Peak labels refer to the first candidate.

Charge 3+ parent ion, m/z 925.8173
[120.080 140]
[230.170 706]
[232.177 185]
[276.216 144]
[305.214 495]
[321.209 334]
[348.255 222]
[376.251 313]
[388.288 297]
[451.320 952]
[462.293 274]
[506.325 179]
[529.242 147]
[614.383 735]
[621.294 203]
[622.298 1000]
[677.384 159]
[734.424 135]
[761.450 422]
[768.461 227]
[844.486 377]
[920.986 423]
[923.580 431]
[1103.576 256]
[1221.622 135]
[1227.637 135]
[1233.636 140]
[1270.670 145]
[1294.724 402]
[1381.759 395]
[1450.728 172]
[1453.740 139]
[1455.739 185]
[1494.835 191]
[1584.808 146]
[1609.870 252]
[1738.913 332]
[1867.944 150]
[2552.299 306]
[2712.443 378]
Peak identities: y1 451.320 | y2 614.383 | y3 761.450 | b1 376.251 | b3 923.580 | b3 2+ 462.293 | b6 1294.724 | b7 1381.759 | b8 1494.835 | b9 1609.870 | b10 1738.913 | b11 1867.944 | y4-CH4SO 844.486 | a1 348.255 | immonium F 120.080 | cleaved tag 305.214
Peptide call: (tmtpro)-AK(tmtpro)DQNESLDEEM(ox)FYK(tmtpro) (confidence 0.99)
Modified residues: a TMTpro tag on the N-terminus, a TMTpro tag on K2, oxidation on M12 and a TMTpro tag on K15
Error: +1.7 ppm
Matched intensity: 49%
Bond coverage: 11 of 14
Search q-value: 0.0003
From protein: Fermitin family homolog 2 (Fermt2, Q8CIB5)
Residues whose order the peaks leave open: K2-D3, Q4-E6

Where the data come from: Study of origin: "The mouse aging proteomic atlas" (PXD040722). Sample origin: Mus musculus. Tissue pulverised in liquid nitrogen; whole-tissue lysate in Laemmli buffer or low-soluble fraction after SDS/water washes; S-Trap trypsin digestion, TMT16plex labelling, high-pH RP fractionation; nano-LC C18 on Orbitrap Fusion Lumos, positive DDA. Experimental condition: strain: C57BL/6J; genotype: wild type; mixed in run: ages 6, 15, 24 and 30 months. Proteolytic enzyme: trypsin. Spectrometer: Orbitrap Fusion Lumos.